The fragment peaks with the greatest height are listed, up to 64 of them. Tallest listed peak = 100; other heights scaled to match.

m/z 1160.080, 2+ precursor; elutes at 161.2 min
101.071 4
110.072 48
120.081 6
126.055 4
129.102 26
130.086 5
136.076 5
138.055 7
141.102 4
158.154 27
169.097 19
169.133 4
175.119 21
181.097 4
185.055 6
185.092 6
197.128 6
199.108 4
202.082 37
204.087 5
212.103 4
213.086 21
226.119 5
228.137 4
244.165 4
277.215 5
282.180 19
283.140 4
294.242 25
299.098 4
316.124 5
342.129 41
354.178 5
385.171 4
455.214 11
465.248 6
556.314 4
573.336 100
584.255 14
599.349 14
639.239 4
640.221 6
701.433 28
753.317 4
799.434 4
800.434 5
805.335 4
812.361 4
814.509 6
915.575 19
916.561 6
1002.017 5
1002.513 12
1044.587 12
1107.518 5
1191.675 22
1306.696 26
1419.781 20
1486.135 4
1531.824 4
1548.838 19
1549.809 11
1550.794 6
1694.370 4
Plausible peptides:
1) NSNPDEIEIDFETLKPSTLR via the M+1 peak (prob. 90%)
Modifications: none
Chemical formula: C100H160N26O37
Theoretical neutral mass: 2317.1438 Da
Bond coverage: 12 of 19
Protein: Bromodomain-containing protein 4 (BRD4, O60885)
Location: 646-665
Species: Homo sapiens
Residues the ladder does not order: N1-S2, P4-I7, P16-L19
Matched peaks: 175.119 y1+, 573.336 y5+, 701.433 y6+, 814.509 y7+, 915.575 y8+, 1044.587 y9+, 1191.675 y10+, 1306.696 y11+, 1419.781 y12+, 1548.838 y13+, 1002.017 y17++, 202.082 b2+, 316.124 b3+, 556.314 y5-NH3+, 1531.824 y13-NH3+, 185.055 b2-NH3+, 299.098 b3-NH3+, 639.239 b6-H2O+, 640.221 b6-NH3+, 753.317 b7-NH3+, 185.092 internal-PS, 212.103 internal-NP, 213.086 internal-PD, 342.129 internal-PDE, 455.214 internal-PDEI, 584.255 internal-PDEIE, 120.081 F immonium, 1002.513 y17++ M+1

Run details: Material from Homo sapiens was analysed. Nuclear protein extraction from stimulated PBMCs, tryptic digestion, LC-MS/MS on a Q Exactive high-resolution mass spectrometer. Digestion protease: trypsin. Peptides were fragmented with HCD.